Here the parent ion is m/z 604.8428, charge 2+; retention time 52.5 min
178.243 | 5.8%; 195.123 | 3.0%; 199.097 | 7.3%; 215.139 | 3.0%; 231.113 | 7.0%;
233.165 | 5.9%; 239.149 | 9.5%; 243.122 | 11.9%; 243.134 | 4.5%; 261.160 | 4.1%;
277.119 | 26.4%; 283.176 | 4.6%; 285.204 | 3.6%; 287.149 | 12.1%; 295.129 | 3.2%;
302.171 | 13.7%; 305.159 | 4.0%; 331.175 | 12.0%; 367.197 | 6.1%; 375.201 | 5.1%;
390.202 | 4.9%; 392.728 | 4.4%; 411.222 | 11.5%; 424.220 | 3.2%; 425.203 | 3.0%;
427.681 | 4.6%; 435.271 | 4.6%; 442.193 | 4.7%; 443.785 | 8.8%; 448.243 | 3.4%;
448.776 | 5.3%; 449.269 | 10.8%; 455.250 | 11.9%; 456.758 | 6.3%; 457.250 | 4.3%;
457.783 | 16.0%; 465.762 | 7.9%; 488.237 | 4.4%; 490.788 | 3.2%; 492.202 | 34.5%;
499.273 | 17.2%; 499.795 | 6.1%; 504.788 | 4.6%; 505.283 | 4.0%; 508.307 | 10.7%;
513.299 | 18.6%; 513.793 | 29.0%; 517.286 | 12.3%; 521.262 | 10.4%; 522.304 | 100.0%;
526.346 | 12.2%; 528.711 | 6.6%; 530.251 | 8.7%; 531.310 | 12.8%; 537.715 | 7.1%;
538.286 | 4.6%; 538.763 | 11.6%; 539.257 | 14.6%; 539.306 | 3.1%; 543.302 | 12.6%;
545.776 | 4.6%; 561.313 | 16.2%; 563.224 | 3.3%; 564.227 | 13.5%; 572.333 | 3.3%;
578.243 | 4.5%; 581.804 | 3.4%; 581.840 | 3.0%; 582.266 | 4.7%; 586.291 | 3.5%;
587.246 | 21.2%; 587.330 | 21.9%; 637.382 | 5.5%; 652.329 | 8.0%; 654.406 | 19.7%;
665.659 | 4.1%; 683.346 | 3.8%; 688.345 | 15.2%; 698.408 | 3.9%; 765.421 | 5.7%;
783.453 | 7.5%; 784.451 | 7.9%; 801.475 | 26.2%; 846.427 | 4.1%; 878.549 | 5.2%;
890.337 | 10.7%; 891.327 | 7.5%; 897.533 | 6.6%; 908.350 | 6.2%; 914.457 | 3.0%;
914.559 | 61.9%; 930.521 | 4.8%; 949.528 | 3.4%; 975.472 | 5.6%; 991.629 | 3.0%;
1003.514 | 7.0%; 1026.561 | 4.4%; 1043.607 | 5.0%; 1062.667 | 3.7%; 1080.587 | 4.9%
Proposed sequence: KRLQQFLEF
Estimated confidence: almost certain
Mods: none | Molecular formula: C57H89N15O14 | Theoretical neutral mass: 1207.6713 Da | Explained intensity: 39% | Bond coverage: 7 of 8 | Taxon: Homo sapiens | Measured neutral mass: 1207.671 Da
Explained peaks: 295.129 (y2) | 683.346 (y5) | 1080.587 (y8) | 285.204 (b2) | 526.346 (b4) | 654.406 (b5) | 801.475 (b6) | 914.559 (b7) | 457.783 (b7++) | 1043.607 (b8) | 522.304 (b8++) | 277.119 (y2-H2O) | 390.202 (y3-H2O) | 637.382 (b5-NH3) | 784.451 (b6-NH3) | 392.728 (b6-NH3++) | 897.533 (b7-NH3) | 448.776 (b7-H2O++) | 449.269 (b7-NH3++) | 513.299 (b8-H2O++) | 513.793 (b8-NH3++)

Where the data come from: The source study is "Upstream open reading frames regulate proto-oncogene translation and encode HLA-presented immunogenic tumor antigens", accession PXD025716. This one is from Homo sapiens. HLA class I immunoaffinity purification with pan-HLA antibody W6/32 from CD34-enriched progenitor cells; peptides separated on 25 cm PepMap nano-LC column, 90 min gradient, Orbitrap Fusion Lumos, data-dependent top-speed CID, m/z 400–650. Experimental condition: material: CD34-enriched hematopoietic progenitor cells from mobilized blood; clinical group: benign (no hematological malignancy); extract: HLA class I peptides (W6/32 immunoaffinity); method: nano-LC-MS/MS, Orbitrap Fusion Lumos, CID, positive. The analysis was done without digesting the sample with a protease. Fragmentation was carried out by CID.